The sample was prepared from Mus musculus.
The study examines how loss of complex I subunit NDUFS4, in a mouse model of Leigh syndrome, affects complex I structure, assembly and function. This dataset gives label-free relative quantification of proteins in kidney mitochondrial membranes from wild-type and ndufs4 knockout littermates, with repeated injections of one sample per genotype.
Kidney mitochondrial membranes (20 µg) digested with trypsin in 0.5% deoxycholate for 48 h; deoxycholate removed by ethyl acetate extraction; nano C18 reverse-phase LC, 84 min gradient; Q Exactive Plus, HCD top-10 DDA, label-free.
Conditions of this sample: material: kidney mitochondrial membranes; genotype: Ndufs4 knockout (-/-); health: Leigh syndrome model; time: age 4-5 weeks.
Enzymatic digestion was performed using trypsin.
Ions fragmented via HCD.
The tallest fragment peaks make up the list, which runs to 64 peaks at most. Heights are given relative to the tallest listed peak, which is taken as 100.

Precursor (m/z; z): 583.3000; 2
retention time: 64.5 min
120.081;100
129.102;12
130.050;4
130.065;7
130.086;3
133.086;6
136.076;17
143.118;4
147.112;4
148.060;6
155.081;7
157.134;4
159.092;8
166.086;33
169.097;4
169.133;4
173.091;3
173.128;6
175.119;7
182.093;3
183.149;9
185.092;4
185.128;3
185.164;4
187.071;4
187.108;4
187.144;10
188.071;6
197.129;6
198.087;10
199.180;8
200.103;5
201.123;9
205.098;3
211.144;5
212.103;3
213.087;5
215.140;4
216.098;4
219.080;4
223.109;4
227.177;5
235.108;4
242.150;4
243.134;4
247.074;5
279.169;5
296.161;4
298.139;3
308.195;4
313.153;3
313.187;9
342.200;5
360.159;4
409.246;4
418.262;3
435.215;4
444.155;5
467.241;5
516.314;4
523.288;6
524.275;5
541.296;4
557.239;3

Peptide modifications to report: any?
No, none.

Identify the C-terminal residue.
Residue: phenylalanine (F).

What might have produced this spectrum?
- QALIDMNTLF (very high)

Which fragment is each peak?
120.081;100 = F immonium
129.102;12 = ?
130.050;4 = ?
130.065;7 = ?
130.086;3 = ?
133.086;6 = ?
136.076;17 = ?
143.118;4 = ?
147.112;4 = ?
148.060;6 = ?
155.081;7 = ?
157.134;4 = ?
159.092;8 = ?
166.086;33 = y1
169.097;4 = ?
169.133;4 = ?
173.091;3 = ?
173.128;6 = ?
175.119;7 = ?
182.093;3 = b2-18
183.149;9 = ?
185.092;4 = ?
185.128;3 = ?
185.164;4 = ?
187.071;4 = ?
187.108;4 = ?
187.144;10 = ?
188.071;6 = ?
197.129;6 = ?
198.087;10 = ?
199.180;8 = ?
200.103;5 = b2
201.123;9 = ?
205.098;3 = ?
211.144;5 = ?
212.103;3 = ?
213.087;5 = ?
215.140;4 = ?
216.098;4 = ?
219.080;4 = ?
223.109;4 = ?
227.177;5 = ?
235.108;4 = ?
242.150;4 = ?
243.134;4 = ?
247.074;5 = ?
279.169;5 = y2
296.161;4 = b3-17
298.139;3 = ?
308.195;4 = ?
313.153;3 = ?
313.187;9 = b3
342.200;5 = internal LID
360.159;4 = internal IDM
409.246;4 = b4-17
418.262;3 = ?
435.215;4 = ?
444.155;5 = ?
467.241;5 = ?
516.314;4 = ?
523.288;6 = b5-18
524.275;5 = b5-17
541.296;4 = b5
557.239;3 = ?

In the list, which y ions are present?
y1 and y2.

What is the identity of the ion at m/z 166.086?
At m/z 166.086: y1, corresponding to the last residue (F), charge 1+.

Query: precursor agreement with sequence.
Calculated m/z 583.2997 implies an error of +0.5 ppm.

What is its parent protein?
Iron-sulfur clusters transporter ABCB7, mitochondrial (Abcb7, Q61102), residues 436 to 445.